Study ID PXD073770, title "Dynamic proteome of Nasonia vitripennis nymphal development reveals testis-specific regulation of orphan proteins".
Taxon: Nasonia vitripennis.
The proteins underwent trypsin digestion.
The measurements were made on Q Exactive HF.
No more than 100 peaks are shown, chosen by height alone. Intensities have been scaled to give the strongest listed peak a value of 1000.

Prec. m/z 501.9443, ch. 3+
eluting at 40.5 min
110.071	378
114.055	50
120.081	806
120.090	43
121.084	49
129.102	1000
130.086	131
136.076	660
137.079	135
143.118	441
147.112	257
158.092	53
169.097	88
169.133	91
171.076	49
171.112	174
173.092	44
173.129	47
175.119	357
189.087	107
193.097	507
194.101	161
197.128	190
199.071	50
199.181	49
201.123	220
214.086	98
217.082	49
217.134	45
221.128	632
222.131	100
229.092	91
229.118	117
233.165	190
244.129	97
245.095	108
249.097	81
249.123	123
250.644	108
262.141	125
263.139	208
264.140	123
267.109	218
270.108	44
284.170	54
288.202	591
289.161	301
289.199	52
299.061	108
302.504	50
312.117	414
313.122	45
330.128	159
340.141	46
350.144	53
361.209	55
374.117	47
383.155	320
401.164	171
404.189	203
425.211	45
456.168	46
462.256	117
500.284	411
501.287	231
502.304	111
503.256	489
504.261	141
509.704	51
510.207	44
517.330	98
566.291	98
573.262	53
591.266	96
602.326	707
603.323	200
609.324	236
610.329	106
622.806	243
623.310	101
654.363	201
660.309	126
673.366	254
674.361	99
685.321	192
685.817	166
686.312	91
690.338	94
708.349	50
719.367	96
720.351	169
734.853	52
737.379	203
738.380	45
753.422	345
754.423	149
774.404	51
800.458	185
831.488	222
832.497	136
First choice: TKPAANALQFTVDK (confidence 99%)
Calculated monoisotopic mass: 1502.8093 Da
Intensity explained: 21%
Bond coverage: 7 of 13
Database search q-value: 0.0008
Protein match: Ribonucleoside-diphosphate reductase (A0A7M7PXA7)
Peak labels: {"129.102": "y1-H2O", "120.081": "F immonium", "147.112": "y1", "609.324": "y5", "737.379": "y6", "654.363": "b7", "720.351": "y6-NH3", "130.086": "y1-NH3", "262.141": "y2", "462.256": "y4", "610.329": "y5 isotope", "566.291": "b6-NH3", "244.129": "y2-H2O", "719.367": "y6-H2O", "361.209": "y3", "121.084": "F immonium isotope", "738.380": "y6 isotope"}